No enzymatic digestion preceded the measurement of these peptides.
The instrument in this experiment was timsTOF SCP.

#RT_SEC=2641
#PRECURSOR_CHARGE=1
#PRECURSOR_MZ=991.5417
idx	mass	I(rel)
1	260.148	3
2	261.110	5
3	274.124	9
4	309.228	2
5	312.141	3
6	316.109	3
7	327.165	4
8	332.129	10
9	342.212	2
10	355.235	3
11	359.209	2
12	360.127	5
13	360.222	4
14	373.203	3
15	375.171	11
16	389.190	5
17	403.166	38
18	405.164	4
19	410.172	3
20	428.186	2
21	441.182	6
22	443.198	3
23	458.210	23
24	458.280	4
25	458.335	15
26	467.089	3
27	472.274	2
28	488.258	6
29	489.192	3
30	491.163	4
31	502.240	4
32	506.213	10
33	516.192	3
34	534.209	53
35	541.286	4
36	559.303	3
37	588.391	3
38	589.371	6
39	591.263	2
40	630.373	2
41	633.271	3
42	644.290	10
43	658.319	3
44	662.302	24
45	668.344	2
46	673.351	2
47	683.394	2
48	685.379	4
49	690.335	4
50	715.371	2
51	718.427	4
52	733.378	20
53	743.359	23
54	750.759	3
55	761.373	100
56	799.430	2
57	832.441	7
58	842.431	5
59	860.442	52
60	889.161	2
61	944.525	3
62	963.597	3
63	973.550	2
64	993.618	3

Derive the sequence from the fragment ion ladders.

The precursor m/z of 991.5417 at charge 1+ translates to a neutral mass of 990.534 Da.

y ladder (C-terminus first), start = water + proton (19.018):
y ion 458.335: +439.317 = a gap of unknown composition
y ion 589.371: +131.036 = M
y ion 718.427: +129.056 = E
Step from the last y ion to MH+: 273.11 = maybe S + W; order not shown

b series, N-terminal residue first, counted from a proton (1.007):
b ion 274.124: +273.117 = maybe S + W; order not shown
b ion 403.166: +129.042 = E
b ion 534.209: +131.043 = M
b ion 662.302: +128.093 = K
b ion 761.373: +99.071 = V
b ion 860.442: +99.069 = V
Delta mass, final b ion to full peptide (MH+ minus water): 113.09 = L/I

These singly charged ions give only part of the sequence: (273.117 Da)EMKVVL. Any L could be I.

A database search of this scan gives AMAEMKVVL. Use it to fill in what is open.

Gap 273.117 -> AMA (273.115)
Its calculated mass is 990.524 Da, and the precursor gives 990.534.

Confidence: 99%
Marked peaks:
internal-MK	260.148
b(3)	274.124
internal-MAE	332.129
internal-MKV	359.209
a(4)	375.171
internal-EMK	389.190
b(4)	403.166
internal-MKVV	458.280
y(4)	458.335
internal-EMKV	488.258
a(5)	506.213
b(5)-H2O	516.192
b(5)	534.209
y(5)	589.371
b(6)-H2O	644.290
b(6)	662.302
y(6)	718.427
a(7)	733.378
b(7)-H2O	743.359
b(7)	761.373
a(8)	832.441
b(8)-H2O	842.431
b(8)	860.442